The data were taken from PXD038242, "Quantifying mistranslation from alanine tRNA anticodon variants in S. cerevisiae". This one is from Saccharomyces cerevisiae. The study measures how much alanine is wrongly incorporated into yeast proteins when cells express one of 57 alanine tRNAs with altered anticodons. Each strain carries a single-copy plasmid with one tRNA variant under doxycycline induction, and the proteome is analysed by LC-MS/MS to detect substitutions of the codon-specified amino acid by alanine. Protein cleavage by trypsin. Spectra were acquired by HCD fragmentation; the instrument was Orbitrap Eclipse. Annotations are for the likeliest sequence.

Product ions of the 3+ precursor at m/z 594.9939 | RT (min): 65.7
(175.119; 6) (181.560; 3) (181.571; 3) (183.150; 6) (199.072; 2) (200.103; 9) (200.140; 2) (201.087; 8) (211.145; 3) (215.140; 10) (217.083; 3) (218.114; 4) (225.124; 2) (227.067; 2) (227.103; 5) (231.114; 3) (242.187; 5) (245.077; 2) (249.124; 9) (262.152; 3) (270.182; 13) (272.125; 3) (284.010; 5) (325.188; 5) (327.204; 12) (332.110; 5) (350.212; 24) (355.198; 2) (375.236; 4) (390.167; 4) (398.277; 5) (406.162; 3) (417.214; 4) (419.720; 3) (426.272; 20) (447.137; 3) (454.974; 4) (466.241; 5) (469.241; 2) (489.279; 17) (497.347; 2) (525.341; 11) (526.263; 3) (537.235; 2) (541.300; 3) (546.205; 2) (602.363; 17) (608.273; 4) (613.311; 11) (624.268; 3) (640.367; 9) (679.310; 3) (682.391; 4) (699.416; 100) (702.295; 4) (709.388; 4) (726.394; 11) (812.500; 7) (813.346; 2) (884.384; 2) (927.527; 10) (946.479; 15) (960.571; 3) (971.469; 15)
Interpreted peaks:
ion	m/z
y1	175.119
y2	262.152
y3	375.236
y4	489.279
y5	602.363
y6	699.416
y6^2+	350.212
y7	812.500
y8	927.527
b2	270.182
b3	327.204
b4	426.272
b5	525.341
b6	640.367
b9	971.469
y6-NH3	682.391
b7-H2O	709.388
b7-H2O^2+	355.198
b8-H2O^2+	419.720
a2	242.187
a4	398.277
a5	497.347
int(LP-CO)	183.150
int(SE-H2O)	199.072
int(LP)	211.145
int(SE)	217.083
int(ED-H2O)	227.067
int(ED)	245.077
int(PLN)	325.188
int(DSE)	332.110
int(DSED)	447.137
Suggested sequence: VK[Acetyl]GVVDSEDLPLNLSR, probability 98%
Chemical formula: C77H131N21O27; Monoisotopic mass: 1781.9523 Da; Intensity explained: 67%; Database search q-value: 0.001